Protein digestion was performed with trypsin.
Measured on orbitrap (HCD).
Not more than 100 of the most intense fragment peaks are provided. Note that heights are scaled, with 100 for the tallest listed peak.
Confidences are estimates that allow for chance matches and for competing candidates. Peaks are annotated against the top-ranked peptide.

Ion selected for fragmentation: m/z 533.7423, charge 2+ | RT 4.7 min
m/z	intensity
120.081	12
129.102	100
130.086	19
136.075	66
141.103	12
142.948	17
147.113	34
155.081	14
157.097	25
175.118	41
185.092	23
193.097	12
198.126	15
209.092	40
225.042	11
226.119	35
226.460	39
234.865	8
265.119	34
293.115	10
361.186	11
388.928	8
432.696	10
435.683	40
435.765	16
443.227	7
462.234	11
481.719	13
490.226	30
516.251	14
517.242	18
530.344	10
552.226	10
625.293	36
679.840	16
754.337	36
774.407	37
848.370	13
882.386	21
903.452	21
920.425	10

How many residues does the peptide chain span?
Peptide length = 9 residues.

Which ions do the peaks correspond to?
136.08 (imm(Y)), 157.10 (a2), 175.12 (y1), 185.09 (b2), 361.19 (y3), 432.70 (y7-18^2), 462.23 (y4), 481.72 (y8-17^2), 490.23 (y8^2), 625.29 (y5), 754.34 (y6), 882.39 (y7)

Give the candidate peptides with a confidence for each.
* SPQEYTGER [99%]